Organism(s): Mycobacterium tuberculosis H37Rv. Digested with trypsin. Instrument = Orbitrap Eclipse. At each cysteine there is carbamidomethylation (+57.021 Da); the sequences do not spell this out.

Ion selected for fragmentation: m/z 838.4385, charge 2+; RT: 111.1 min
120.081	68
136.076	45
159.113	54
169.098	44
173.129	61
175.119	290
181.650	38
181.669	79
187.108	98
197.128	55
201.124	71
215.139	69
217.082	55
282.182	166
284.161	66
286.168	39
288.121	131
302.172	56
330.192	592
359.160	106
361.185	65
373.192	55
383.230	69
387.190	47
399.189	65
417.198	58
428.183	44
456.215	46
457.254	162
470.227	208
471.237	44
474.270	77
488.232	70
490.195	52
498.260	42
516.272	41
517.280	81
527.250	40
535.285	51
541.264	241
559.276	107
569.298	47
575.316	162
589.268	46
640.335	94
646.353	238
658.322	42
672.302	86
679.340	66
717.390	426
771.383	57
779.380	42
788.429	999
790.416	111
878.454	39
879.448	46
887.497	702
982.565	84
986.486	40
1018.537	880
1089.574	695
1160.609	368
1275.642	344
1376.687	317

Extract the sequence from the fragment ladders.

From precursor m/z 838.4385 and charge 2+, the neutral mass comes to 1674.862 Da.

y series read C-terminus first; origin at water plus a proton (19.018):
y1 175.119: +156.101 = R
y ion 361.185: +186.066 = a gap consistent with W, or A + D, or E + G
y ion 474.270: +113.085 = L/I
y ion 575.316: +101.046 = T
y ion 646.353: +71.037 = A
y ion 717.390: +71.037 = A
y ion 788.429: +71.039 = A
y ion 887.497: +99.068 = V
y ion 1018.537: +131.040 = M
y ion 1089.574: +71.037 = A
y ion 1160.609: +71.035 = A
y ion 1275.642: +115.033 = D
y ion 1376.687: +101.045 = T
Subtracting the last y ion from MH+: 299.18 = a gap consistent with L/I + W

The b series goes from the N-terminus, and its starting value is a proton (1.007):
b2 187.108: +186.101 = a gap consistent with S + V
b ion 516.272: +329.164 = residues left unassigned

The complement of y 1376.687 lies 113.08 from b 187.108: L/I

These singly charged ions give only part of the sequence: (186.101 Da)LTDAAMVAAATL(186.066 Da)R. Each L may be isoleucine.

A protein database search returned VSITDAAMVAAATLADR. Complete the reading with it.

VS accounts for the 186.101 gap (calc. 186.100).
AD accounts for the 186.066 gap (calc. 186.064).
Calculated mass 1674.861 Da; observed 1674.862 Da.

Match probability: 99%
Peak assignments: 159.113 -> a2, 169.098 -> b2-H2O, 173.129 -> int(SI-CO), 175.119 -> y1, 187.108 -> b2, 197.128 -> int(IT-H2O), 201.124 -> int(SI), 215.139 -> int(IT), 217.082 -> int(TD), 282.182 -> b3-H2O, 284.161 -> int(SIT-H2O), 288.121 -> int(TDA), 302.172 -> int(SIT), 359.160 -> int(TDAA), 361.185 -> y3, 373.192 -> int(AAMV), 383.230 -> b4-H2O, 417.198 -> int(SITD), 474.270 -> y4, 498.260 -> b5-H2O, 516.272 -> b5, 569.298 -> b6-H2O, 575.316 -> y5, 640.335 -> b7-H2O, 646.353 -> y6, 717.390 -> y7, 788.429 -> y8, 887.497 -> y9, 1018.537 -> y10, 1089.574 -> y11, 1160.609 -> y12, 1275.642 -> y13, 1376.687 -> y14